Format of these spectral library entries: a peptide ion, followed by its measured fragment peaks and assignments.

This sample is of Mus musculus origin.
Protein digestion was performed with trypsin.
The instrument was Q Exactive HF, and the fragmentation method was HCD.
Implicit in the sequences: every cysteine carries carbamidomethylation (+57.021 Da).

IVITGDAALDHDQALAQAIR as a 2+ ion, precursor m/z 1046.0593
129.102 208
147.113 154
175.118 383 y1
185.164 562 a2
199.180 352
201.123 100
213.159 991 b2
215.138 103 IT internal
227.174 999
260.197 223
295.238 99
304.970 98
326.244 90 b3
332.108 182
340.258 763
375.224 178
387.188 72 ITGD internal
425.238 73
425.349 83
427.296 88 b4
445.194 211
446.197 247
453.342 77
454.346 210
487.298 73 y4
505.272 86
558.342 318 y5
559.276 145
560.282 166
591.294 328
592.300 428
593.300 530
628.335 99
672.362 91
673.368 179
705.391 233
706.393 249
741.415 177 b8
742.456 83 y7
746.902 199 y14^2
785.451 245
786.446 378
818.473 71
819.474 216
870.516 253 y8
883.442 72 y17^2
883.949 96 y17^2 M+1
939.987 88 y18^2
940.491 276
985.546 216 y9
1028.642 90
1122.596 578 y10
1195.683 97
1221.607 82 b12
1237.619 524 y11
1350.693 419 y12
1351.717 219
1421.746 267 y13
1492.795 179 y14
1493.764 74
1549.857 190
1607.783 90 y15
1664.849 203 y16
1765.885 210 y17
Confidence in the match: confident

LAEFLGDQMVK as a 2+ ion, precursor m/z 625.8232
120.080 535 imm(F)
129.066 90
129.102 271 y1-H2O
130.086 294 y1-NH3
136.075 86
147.112 396 y1
157.133 850 a2
167.082 42
173.092 113 AE-CO internal
175.118 266
185.128 999 b2
196.144 101
197.128 110
201.086 233 AE internal
214.154 141
221.103 49
221.127 50
231.112 136
232.139 250
233.164 165 FL-CO internal
244.091 99 DQ internal
246.180 148 y2
249.097 151
249.123 200 EF-CO internal
261.158 109 FL internal
267.107 104
277.118 142 EF internal
286.139 42 LGD internal
286.174 40 a3
301.113 293 GDQ internal
304.965 39
314.170 378 b3
348.154 111 AEF internal
356.152 48
372.190 54 EFL-H2O internal
377.220 135 y3
390.203 41 EFL internal
428.260 701
432.155 166 GDQM internal
433.246 44 a4
461.239 39 b4
488.251 103 y4-NH3
505.276 181 y4
531.225 95
541.343 206
545.232 45
576.271 232
594.286 141
616.323 202
616.821 275 precursor-H2O^2
620.302 117 y5
648.256 136
666.263 46
677.325 856 y6
709.318 51
733.342 93
761.343 47
790.406 440 y7
937.473 363 y8
983.495 93
1048.515 48 y9-H2O
1066.525 238 y9
1137.550 148 y10
1138.575 49
Confidence in the match: confident

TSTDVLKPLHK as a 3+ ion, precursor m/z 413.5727
120.081 63
129.102 388 y1-H2O
130.086 121 y1-NH3
136.075 153
139.086 135
141.066 40
141.102 57
143.081 94
147.113 141 y1
155.081 45
156.076 56
158.092 78
161.091 205 a2
165.102 545
167.081 107
171.076 95 b2-H2O
173.128 99
175.118 300
187.107 59
187.143 50
189.086 111 b2
193.096 87
197.127 40
201.122 72
210.123 95
217.081 101
238.118 999
251.150 42
258.143 66
266.159 97 y2-H2O
275.171 43
284.170 127 y2
286.102 65
304.112 87
316.150 51
337.161 77
348.199 69
359.165 60
374.234 54
376.191 100
383.193 40
391.706 95
404.717 43
405.211 73
458.305 44
476.294 88 y4-H2O
489.275 100
494.307 250 y4
525.820 43 y9^2
537.303 53
546.298 42
559.360 57
590.322 738
598.368 49
616.375 424
622.397 77 y5
624.382 41
643.351 42
654.307 95
661.360 173
671.349 76
735.484 79 y6
806.448 103
949.579 41 y8
Confidence in the match: confident

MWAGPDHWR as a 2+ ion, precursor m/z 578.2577
120.081 430
127.086 126
129.102 545
130.065 249
130.086 132
132.080 109
136.075 336
141.101 91
147.112 204
157.133 94
159.058 291
159.091 398 imm(W)
166.085 174
167.091 50
169.096 51
169.133 130
173.128 147
175.118 528 y1
183.148 57
185.128 58
185.164 260
187.086 223
195.087 161
197.106 100
197.127 52
200.102 113
213.159 125
221.886 110
223.155 93
225.098 145
228.134 110
245.110 208
272.170 330
283.142 56
290.131 967 a2
313.185 94
318.126 306 b2
341.217 129
345.104 86
347.170 114
348.172 114
350.217 175
355.670 52 y5^2
361.197 117 y2
384.181 159 y6^2
498.255 607 y3
504.226 126 y8-NH3^2
515.297 49
524.777 130
537.766 113
560.289 132
591.358 108
628.339 315
710.337 178 y5
741.426 112
742.426 156
767.353 530 y6
824.464 115
838.391 999 y7
841.490 98
854.506 94
937.473 113
951.496 49
1024.465 178 y8
Confidence in the match: confident